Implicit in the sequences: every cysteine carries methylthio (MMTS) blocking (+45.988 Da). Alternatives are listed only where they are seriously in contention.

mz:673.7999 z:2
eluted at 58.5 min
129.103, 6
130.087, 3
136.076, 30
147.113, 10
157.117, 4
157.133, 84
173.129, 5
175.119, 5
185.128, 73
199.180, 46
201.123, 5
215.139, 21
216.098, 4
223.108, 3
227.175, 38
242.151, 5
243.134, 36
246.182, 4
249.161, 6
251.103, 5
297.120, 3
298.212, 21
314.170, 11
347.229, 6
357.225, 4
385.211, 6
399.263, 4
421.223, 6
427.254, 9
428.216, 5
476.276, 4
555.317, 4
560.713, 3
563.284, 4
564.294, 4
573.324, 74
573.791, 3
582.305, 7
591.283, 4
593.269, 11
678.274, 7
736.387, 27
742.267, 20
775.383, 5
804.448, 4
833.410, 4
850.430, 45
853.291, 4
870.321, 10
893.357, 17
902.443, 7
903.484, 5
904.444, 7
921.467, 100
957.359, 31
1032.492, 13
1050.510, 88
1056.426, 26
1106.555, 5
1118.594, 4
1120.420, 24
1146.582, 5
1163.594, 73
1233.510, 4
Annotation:
199.180  a2
227.175  b2
957.359  y8
136.076  imm(Y)
1056.426  y9-64
1120.420  y9
742.267  y6
893.357  y8-64
593.269  y5
870.321  y7
678.274  y6-64
421.223  y3
175.119  y1
853.291  y7-17
357.225  y3-64
1233.510  y10
560.713  y9(2+)
Likeliest peptide: ILYSQCGDVM[+15.9949]R
Estimated confidence: secure
Runners-up: none in contention
Modifications: oxidation on M10
Chemical formula: C55H91N15O18S3
Theoretical neutral mass: 1345.5829 Da
Mass error: +1.8 ppm
Bond coverage: 8 of 10
Observed mass: 1345.585 Da
Order not shown by the fragments: G7-D8, V9-M10

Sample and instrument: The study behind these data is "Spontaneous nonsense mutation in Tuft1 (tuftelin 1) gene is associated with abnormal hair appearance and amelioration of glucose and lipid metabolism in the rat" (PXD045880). Source species: Rattus norvegicus. Proteolysis: trypsin. Measured on Orbitrap Exploris 480 (HCD).